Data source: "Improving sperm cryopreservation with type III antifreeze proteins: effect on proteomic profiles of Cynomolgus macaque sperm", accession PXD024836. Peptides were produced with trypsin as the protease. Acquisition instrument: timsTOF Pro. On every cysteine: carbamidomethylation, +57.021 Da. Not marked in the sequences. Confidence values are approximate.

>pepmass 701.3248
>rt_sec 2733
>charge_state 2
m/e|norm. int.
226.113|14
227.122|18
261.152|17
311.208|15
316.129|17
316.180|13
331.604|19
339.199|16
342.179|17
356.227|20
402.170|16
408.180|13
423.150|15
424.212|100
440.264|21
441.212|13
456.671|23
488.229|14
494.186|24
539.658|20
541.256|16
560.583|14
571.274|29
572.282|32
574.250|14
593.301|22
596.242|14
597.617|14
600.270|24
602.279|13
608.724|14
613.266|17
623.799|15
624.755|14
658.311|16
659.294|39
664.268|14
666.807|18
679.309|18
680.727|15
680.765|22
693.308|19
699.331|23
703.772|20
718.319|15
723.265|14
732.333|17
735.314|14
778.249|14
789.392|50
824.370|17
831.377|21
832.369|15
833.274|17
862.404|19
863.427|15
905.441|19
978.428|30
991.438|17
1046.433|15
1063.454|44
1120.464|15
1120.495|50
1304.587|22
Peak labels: 261.152 -> y(3) +GGK, 424.212 -> y(4) +Y, 571.274 -> y(5) +F, 789.392 -> y(7) +FA, 1063.454 -> y(9) +CN, 1304.587 -> y(12) +GAL, 226.113 -> b(3) +PGA, 339.199 -> b(4) +L, 613.266 -> b(6) +CN, 831.377 -> b(8) +FA, 978.428 -> b(9) +F, 1046.433 -> y(9)-NH3, 596.242 -> b(6)-NH3
ID: PGALCNFAFYGGK
Match probability: 99%
Theoretical neutral mass: 1400.6547 Da | Intensity explained: 30% | Backbone bonds with an ion: 7 of 12 | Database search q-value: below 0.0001 | Observed mass: 1400.635 Da | Residues the ladder does not order: G2-A3, C5-N6, F7-A8, G11-K13